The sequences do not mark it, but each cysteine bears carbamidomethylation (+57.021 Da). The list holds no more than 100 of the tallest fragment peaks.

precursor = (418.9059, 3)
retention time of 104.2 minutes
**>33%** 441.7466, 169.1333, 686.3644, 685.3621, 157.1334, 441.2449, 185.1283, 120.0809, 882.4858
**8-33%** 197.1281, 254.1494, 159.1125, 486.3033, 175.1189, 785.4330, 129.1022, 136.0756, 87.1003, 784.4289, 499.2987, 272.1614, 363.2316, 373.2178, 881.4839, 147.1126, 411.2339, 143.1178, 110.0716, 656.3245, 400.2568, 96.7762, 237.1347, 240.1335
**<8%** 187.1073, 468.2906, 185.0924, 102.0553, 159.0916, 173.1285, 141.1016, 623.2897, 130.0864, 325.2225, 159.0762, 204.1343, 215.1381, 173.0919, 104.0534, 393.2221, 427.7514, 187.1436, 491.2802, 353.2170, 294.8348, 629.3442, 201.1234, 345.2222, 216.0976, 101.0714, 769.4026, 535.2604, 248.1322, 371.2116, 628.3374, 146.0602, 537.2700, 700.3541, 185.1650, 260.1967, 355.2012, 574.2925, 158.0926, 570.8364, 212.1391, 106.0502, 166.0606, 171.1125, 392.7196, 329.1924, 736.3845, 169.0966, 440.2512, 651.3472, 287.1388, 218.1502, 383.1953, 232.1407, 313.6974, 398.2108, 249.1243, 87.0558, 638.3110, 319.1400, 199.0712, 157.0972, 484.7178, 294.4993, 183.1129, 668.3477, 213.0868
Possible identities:
1. DPVKDTILTPR: very likely, 95%
PTMs: none; Molecular formula: C55H95N15O18; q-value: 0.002; Measured neutral mass: 1253.696 Da; Residues whose order the peaks leave open: D1-P2, V3-K4, D5-T6, T9-P10
Marked peaks:
m/z 175.12: y1 +R
m/z 373.22: y3 +TP
m/z 486.30: y4 +L
m/z 213.09: b2 +DP
m/z 440.25: b4 +VK
m/z 656.32: b6 +DT
m/z 769.40: b7 +I
m/z 882.49: b8 +L
m/z 441.75: b8²⁺
m/z 158.09: y1-NH3
m/z 468.29: y4-H2O
m/z 537.27: b5-H2O
m/z 638.31: b6-H2O
m/z 185.09: a2
m/z 325.22: internal-PVK

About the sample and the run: The sample: organism: Synechococcus; treatment: cyanophage infection. The sample was digested using trypsin. Peptides were fragmented with HCD and the spectra were recorded on Q Exactive.